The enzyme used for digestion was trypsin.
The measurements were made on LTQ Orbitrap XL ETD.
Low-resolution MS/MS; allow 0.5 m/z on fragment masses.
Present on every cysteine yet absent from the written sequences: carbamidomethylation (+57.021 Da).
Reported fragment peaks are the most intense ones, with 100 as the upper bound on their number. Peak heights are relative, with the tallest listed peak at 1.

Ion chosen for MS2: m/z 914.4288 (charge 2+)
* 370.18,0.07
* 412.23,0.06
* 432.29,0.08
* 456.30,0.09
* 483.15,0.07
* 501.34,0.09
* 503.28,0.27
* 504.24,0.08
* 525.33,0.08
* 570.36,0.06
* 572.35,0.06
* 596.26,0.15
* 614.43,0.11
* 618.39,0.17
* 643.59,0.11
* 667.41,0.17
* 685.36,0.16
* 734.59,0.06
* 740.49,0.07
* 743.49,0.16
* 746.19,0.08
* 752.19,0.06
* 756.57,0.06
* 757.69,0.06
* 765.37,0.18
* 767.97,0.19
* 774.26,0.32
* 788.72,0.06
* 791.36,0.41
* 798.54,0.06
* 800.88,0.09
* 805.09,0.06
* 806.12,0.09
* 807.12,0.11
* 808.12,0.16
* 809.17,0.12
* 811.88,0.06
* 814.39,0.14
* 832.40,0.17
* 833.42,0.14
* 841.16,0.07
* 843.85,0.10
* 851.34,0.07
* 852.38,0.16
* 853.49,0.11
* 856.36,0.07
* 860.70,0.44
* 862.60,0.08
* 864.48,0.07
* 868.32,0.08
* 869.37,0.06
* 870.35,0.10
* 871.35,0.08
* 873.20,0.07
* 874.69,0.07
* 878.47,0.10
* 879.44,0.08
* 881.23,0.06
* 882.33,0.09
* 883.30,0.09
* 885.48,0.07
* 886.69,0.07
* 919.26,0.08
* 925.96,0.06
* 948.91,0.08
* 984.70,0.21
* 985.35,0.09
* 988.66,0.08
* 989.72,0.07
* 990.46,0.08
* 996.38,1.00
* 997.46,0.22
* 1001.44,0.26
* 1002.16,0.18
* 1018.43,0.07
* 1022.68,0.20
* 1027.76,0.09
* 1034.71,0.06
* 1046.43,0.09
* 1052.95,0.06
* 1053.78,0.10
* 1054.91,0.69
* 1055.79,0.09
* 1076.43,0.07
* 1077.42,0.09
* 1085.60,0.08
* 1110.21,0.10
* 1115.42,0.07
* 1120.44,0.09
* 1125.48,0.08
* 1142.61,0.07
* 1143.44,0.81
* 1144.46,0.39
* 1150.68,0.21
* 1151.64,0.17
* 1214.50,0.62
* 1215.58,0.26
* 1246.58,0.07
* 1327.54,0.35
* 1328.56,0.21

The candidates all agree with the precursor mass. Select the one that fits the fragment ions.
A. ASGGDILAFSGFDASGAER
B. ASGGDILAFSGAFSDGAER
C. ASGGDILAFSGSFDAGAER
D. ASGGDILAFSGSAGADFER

Answer: C
Count of matched b and y ions: 14 for A, 14 for B, 17 for C and 14 for D.

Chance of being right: 0.99
Assigned peaks:
- 432.29: y4
- 503.28: y5
- 618.39: y6
- 765.37: y7
- 852.38: y8
- 996.38: y10
- 1143.44: y11
- 572.35: y11(2+)
- 1214.50: y12
- 1327.54: y13
- 807.12: y16(2+)
- 501.34: b6
- 614.43: b7
- 685.36: b8
- 832.40: b9
- 1125.48: y11-H2O
- 370.18: b5-H2O
- 483.15: b6-H2O
- 596.26: b7-H2O
- 667.41: b8-H2O
- 814.39: b9-H2O
- 504.24: y5+i
- 853.49: y8+i
- 997.46: y10+i
- 1144.46: y11+i
- 1215.58: y12+i
- 1328.56: y13+i